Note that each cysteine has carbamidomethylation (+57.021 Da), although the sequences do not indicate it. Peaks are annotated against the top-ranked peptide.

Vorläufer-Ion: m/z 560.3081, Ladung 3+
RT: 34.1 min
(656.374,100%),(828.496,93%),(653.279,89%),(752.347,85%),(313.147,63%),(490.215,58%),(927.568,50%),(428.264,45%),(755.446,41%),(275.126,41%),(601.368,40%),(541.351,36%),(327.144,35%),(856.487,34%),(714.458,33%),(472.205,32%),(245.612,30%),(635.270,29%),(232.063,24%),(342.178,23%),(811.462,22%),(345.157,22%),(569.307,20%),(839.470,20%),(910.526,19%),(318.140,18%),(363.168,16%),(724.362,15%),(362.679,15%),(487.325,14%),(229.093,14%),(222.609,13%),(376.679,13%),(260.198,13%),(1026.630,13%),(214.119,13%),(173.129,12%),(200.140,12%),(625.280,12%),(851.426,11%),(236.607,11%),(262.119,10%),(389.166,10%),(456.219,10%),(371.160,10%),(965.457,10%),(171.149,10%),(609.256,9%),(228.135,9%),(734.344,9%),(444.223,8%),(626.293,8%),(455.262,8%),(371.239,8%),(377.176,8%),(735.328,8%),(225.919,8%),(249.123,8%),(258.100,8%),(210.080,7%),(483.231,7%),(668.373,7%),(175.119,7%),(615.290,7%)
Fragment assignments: 260.198: y2 +IK; 487.325: y4 +NL; 601.368: y5 +N; 714.458: y6 +L; 828.496: y7 +N; 927.568: y8 +V; 1026.630: y9 +V; 275.126: b2 +HH; 389.166: b3 +N; 490.215: b4 +T; 245.612: b4++; 653.279: b5 +Y; 327.144: b5++; 752.347: b6 +V; 376.679: b6++; 851.426: b7 +V; 965.457: b8 +N; 483.231: b8++; 811.462: y7-NH3; 910.526: y8-NH3; 371.160: b3-H2O; 472.205: b4-H2O; 236.607: b4-H2O++; 635.270: b5-H2O; 318.140: b5-H2O++; 734.344: b6-H2O; 735.328: b6-NH3; 200.140: int(NL-CO); 214.119: int(VN); 228.135: int(NL); 229.093: int(NN); 342.178: int(NLN); 455.262: int(LNNL); 456.219: int(NLNN)
Peptide: HHNTYVVNLNNLIK
Confidence: confident, 99%
Alternatives: -
Mods: none | Mass error: +4.4 ppm | Intensity explained: 60% | Cleavages seen: 10 of 13 | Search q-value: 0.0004 | Order taken from the database: N11-L12, I13-K14
Likely co-fragmented peptide: GGFTVDIGPVR [z=2] - 175.119: y1; 262.119: b3; 363.168: b4; 371.239: y3; 428.264: y4; 541.351: y5; 656.374: y6; 755.446: y7; 856.487: y8

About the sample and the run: The protein sample was treated with trypsin for digestion. Spectra were acquired by HCD fragmentation; the instrument was Q Exactive HF.